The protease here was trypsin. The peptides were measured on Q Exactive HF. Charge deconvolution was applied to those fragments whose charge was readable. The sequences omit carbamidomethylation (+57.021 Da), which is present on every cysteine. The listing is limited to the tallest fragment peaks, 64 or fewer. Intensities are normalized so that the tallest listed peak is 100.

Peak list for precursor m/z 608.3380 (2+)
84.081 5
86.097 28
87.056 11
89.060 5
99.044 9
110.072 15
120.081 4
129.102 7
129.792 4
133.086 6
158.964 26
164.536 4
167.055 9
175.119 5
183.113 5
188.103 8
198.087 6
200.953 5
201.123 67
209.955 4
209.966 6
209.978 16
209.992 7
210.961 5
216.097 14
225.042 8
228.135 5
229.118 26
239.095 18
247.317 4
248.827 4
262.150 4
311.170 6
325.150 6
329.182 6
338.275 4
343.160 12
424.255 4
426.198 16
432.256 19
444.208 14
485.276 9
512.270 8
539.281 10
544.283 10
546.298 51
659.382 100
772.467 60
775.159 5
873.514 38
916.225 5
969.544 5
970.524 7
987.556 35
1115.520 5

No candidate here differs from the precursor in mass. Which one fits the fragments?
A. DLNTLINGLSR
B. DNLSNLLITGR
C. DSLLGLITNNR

Option A.

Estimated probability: 99%
Fragment assignments: 86.097: imm L/I, 87.056: imm N, 175.119: y1, 188.103: NT-CO internal, 198.087: NT-H2O internal, 201.123: a2, 216.097: NT internal, 228.135: LN internal, 229.118: b2, 262.150: y2, 311.170: LNT-H2O internal, 325.150: b3-H2O, 329.182: LNT internal, 343.160: b3, 426.198: b4-H2O, 432.256: y4, 444.208: b4, 485.276: y9-H2O++, 539.281: b5-H2O, 546.298: y5, 659.382: y6, 772.467: y7, 873.514: y8, 969.544: y9-H2O, 970.524: y9-NH3, 987.556: y9